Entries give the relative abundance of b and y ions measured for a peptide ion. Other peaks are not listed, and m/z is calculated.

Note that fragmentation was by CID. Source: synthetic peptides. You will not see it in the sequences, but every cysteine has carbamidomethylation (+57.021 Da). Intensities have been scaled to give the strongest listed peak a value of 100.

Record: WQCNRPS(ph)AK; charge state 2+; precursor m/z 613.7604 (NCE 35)
218.150 = 10 "y2"
315.145 = 38 "b2"
373.164 = 3 "b5^2"
385.148 = 8 "y3"
456.691 = 14 "y7^2"
475.176 = 19 "b3"
482.201 = 45 "y4"
505.189 = 4 "b7^2"
520.721 = 11 "y8^2"
540.708 = 5 "b8^2"
589.219 = 10 "b4"
638.302 = 7 "y5"
745.320 = 100 "b5"
752.345 = 16 "y6"
842.373 = 2 "b6"
912.376 = 66 "y7"
1009.371 = 7 "b7"
1040.434 = 1 "y8"
1080.408 = 8 "b8"

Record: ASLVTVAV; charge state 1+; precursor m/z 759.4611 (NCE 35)
371.229 = 5 "b4"
389.239 = 6 "y4"
472.277 = 14 "b5"
488.308 = 2 "y5"
571.345 = 100 "b6"
601.392 = 2 "y6"
642.382 = 56 "b7"

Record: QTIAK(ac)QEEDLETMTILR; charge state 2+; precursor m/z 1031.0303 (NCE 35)
288.203 = 4 "y2"
343.198 = 4 "b3"
401.287 = 21 "y3"
414.235 = 15 "b4"
485.746 = 71 "b8^2"
502.335 = 58 "y4"
543.259 = 5 "b9^2"
546.292 = 7 "y9^2"
584.340 = 13 "b5"
599.801 = 2 "b10^2"
610.813 = 8 "y10^2"
633.375 = 42 "y5"
664.322 = 4 "b11^2"
675.334 = 3 "y11^2"
712.399 = 16 "b6"
714.846 = 24 "b12^2"
734.423 = 96 "y6"
739.364 = 8 "y12^2"
780.367 = 11 "b13^2"
824.417 = 51 "y13^2"
830.890 = 5 "b14^2"
841.441 = 18 "b7"
859.935 = 18 "y14^2"
863.466 = 82 "y7"
887.432 = 9 "b15^2"
916.477 = 54 "y15^2"
943.974 = 11 "b16^2"
967.001 = 31 "y16^2"
970.484 = 22 "b8"
976.550 = 57 "y8"
1085.511 = 12 "b9"
1091.577 = 53 "y9"
1198.595 = 8 "b10"
1220.619 = 64 "y10"
1327.638 = 19 "b11"
1349.662 = 100 "y11"
1428.685 = 23 "b12"
1477.720 = 92 "y12"
1559.726 = 14 "b13"
1647.826 = 40 "y13"
1660.773 = 6 "b14"
1718.863 = 34 "y14"
1773.858 = 1 "b15"
1831.947 = 7 "y15"
1886.942 = 6 "b16"

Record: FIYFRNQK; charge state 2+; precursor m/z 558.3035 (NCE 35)
261.160 = 24 "b2"
275.171 = 4 "y2"
346.696 = 2 "y5^2"
389.214 = 4 "y3"
421.221 = 3 "b6^2"
424.223 = 10 "b3"
428.227 = 100 "y6^2"
484.769 = 30 "y7^2"
545.315 = 18 "y4"
692.384 = 34 "y5"
727.393 = 12 "b5"
841.436 = 7 "b6"
855.447 = 97 "y6"
968.531 = 1 "y7"
969.494 = 15 "b7"

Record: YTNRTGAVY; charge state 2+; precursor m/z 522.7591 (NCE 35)
182.081 = 39 "y1"
265.118 = 7 "b2"
281.150 = 19 "y2"
382.688 = 4 "b7^2"
409.208 = 8 "y4"
432.222 = 87 "b8^2"
441.227 = 2 "y8^2"
510.256 = 6 "y5"
535.262 = 12 "b4"
636.310 = 5 "b5"
666.357 = 2 "y6"
693.331 = 4 "b6"
764.369 = 40 "b7"
780.400 = 18 "y7"
863.437 = 100 "b8"
881.448 = 3 "y8"

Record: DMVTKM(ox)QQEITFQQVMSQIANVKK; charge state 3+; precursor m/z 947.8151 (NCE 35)
275.208 = 4 "y2"
346.143 = 7 "b3"
374.276 = 7 "y3"
447.191 = 11 "b4"
488.319 = 22 "y4"
489.723 = 7 "b8^2"
509.789 = 7 "y9^2"
554.244 = 7 "b9^2"
559.356 = 33 "y5"
575.286 = 7 "b5"
623.353 = 15 "y11^2"
661.310 = 15 "b11^2"
672.440 = 30 "y6"
687.382 = 11 "y12^2"
722.321 = 7 "b6"
734.844 = 4 "b12^2"
760.916 = 11 "y13^2"
798.873 = 33 "b13^2"
800.499 = 30 "y7"
811.440 = 44 "y14^2"
850.380 = 11 "b7"
862.903 = 26 "b14^2"
867.982 = 19 "y15^2"
887.531 = 63 "y8"
912.437 = 74 "b15^2"
932.503 = 30 "y16^2"
977.957 = 4 "b16^2"
978.438 = 7 "b8"
996.533 = 19 "y17^2"
1018.571 = 100 "y9"
1021.473 = 11 "b17^2"
1060.562 = 22 "y18^2"
1085.502 = 11 "b18^2"
1107.481 = 15 "b9"
1117.640 = 59 "y10"
1134.080 = 74 "y19^2"
1177.563 = 7 "b20^2"
1198.127 = 11 "y20^2"
1220.565 = 30 "b10"
1234.585 = 11 "b21^2"
1245.698 = 30 "y11"
1248.651 = 67 "y21^2"
1284.119 = 4 "b22^2"
1298.185 = 4 "y22^2"
1321.613 = 15 "b11"
1348.166 = 15 "b23^2"
1363.706 = 4 "y23^2"
1373.757 = 19 "y12"
1468.681 = 11 "b12"
1520.825 = 7 "y13"
1596.740 = 7 "b13"
1621.873 = 7 "y14"
1724.798 = 4 "b14"

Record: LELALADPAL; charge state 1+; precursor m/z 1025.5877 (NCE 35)
300.192 = 2 "y3"
356.218 = 2 "b3"
415.219 = 4 "y4"
427.255 = 7 "b4"
486.256 = 1 "y5"
540.339 = 13 "b5"
599.340 = 5 "y6"
611.376 = 22 "b6"
670.377 = 6 "y7"
726.403 = 100 "b7"
783.461 = 7 "y8"
823.456 = 6 "b8"
894.493 = 46 "b9"
912.504 = 4 "y9"

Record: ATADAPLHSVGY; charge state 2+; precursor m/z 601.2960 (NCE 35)
173.092 = 2 "b2"
182.081 = 8 "y1"
239.103 = 40 "y2"
244.129 = 2 "b3"
338.171 = 2 "y3"
359.156 = 13 "b4"
386.703 = 2 "y7^2"
422.222 = 3 "y8^2"
425.203 = 3 "y4"
430.193 = 25 "b5"
432.714 = 1 "b9^2"
479.735 = 4 "y9^2"
482.248 = 8 "b10^2"
510.759 = 19 "b11^2"
515.254 = 33 "y10^2"
527.246 = 1 "b6"
562.262 = 11 "y5"
565.777 = 7 "y11^2"
640.330 = 3 "b7"
675.346 = 2 "y6"
772.399 = 100 "y7"
777.389 = 6 "b8"
843.436 = 27 "y8"
864.421 = 4 "b9"
958.463 = 19 "y9"
963.489 = 72 "b10"
1020.511 = 21 "b11"
1029.500 = 23 "y10"

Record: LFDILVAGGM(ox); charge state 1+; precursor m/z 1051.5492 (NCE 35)
351.133 = 7 "y4"
376.187 = 10 "b3"
450.202 = 32 "y5"
489.271 = 9 "b4"
563.286 = 26 "y6"
602.355 = 19 "b5"
676.370 = 8 "y7"
701.423 = 87 "b6"
772.460 = 100 "b7"
791.397 = 10 "y8"
829.482 = 53 "b8"
886.503 = 60 "b9"

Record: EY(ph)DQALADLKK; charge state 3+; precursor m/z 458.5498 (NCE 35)
147.113 = 8 "y1"
194.650 = 8 "y3^2"
252.163 = 2 "y4^2"
275.208 = 3 "y2"
287.682 = 31 "y5^2"
344.224 = 36 "y6^2"
373.080 = 8 "b2"
379.742 = 22 "y7^2"
388.292 = 17 "y3"
443.771 = 9 "y8^2"
488.106 = 3 "b3"
501.285 = 9 "y9^2"
503.319 = 47 "y4"
574.356 = 100 "y5"
614.268 = 5 "b10^2"
616.165 = 17 "b4"
622.800 = 8 "y10^2"
687.202 = 62 "b5"
758.477 = 2 "y7"
800.286 = 5 "b6"

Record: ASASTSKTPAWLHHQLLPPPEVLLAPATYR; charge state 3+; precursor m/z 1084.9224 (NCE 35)
607.320 = 5 "y5"
615.348 = 1 "y11^2"
633.320 = 2 "b7"
663.874 = 7 "y12^2"
678.357 = 4 "y6"
712.401 = 18 "y13^2"
734.368 = 4 "b8"
738.373 = 3 "b14^2"
791.441 = 4 "y7"
802.402 = 8 "b15^2"
858.944 = 18 "b16^2"
902.458 = 4 "b10"
904.525 = 3 "y8"
915.487 = 100 "b17^2"
958.044 = 4 "y17^2"
964.013 = 11 "b18^2"
1003.594 = 3 "y9"
1012.539 = 1 "b19^2"
1026.573 = 2 "y18^2"
1061.066 = 1 "b20^2"
1125.587 = 1 "b21^2"
1175.121 = 2 "b22^2"
1176.155 = 1 "y20^2"
1201.621 = 3 "b12"
1229.689 = 5 "y11"
1231.663 = 2 "b23^2"
1260.200 = 9 "y22^2"
1288.205 = 2 "b24^2"
1310.724 = 7 "y23^2"
1323.724 = 5 "b25^2"
1326.742 = 9 "y12"
1338.680 = 5 "b13"
1374.771 = 3 "y24^2"
1418.287 = 1 "y25^2"
1423.794 = 70 "y13"
1475.739 = 1 "b14"
1536.878 = 6 "y14"
1649.963 = 3 "y15"
1778.021 = 1 "y16"
1829.966 = 11 "b17"